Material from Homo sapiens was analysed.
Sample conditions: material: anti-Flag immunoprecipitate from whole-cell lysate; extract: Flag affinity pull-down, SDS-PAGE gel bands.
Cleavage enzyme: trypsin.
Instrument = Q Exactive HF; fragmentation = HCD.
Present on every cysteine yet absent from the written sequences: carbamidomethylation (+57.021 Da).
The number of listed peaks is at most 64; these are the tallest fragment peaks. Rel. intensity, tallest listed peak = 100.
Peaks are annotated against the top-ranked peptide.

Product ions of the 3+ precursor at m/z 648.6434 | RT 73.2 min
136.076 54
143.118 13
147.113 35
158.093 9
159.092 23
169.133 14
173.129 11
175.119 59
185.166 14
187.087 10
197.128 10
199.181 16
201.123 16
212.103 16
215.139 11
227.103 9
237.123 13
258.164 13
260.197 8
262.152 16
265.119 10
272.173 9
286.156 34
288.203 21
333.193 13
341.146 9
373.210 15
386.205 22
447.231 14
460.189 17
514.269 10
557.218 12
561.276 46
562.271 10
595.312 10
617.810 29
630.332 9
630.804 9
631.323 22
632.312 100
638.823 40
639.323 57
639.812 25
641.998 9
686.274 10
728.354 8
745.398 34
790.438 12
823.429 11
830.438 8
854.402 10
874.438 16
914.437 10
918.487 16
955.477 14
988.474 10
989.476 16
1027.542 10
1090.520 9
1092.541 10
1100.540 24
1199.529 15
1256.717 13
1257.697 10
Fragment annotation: y1+ +R (175.119); y2+ +S (262.152); y4+ +AN (447.231); y5+ +N (561.276); y6+ +A (632.312); y7+ +I (745.398); y8+ +E (874.438); y9+ +N(deam) (989.476); y10+ +T (1090.520); b2+ +VW (286.156); b4+ +LD (514.269); b7+ +PNE (854.402); b10+ +TN(deam)E (1199.529); y1-NH3+ (158.093); a2+ (258.164); int PNE (341.146); immonium W (159.092)
Interpretation: VWLDPNETN(deam)EIANANSR
Confidence: fairly confident
Other candidates: -
Modifications: deamidation on N9; Elemental formula: C82H126N24O31; Precursor error: +3.2 ppm; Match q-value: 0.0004; Protein: Large ribosomal subunit protein eL19 (RPL19, P84098); Taxon: Homo sapiens; Precursor neutral mass: 1942.908 Da; Stretches of unproven order: V1-W2, L3-D4, P5-E7, A14-N15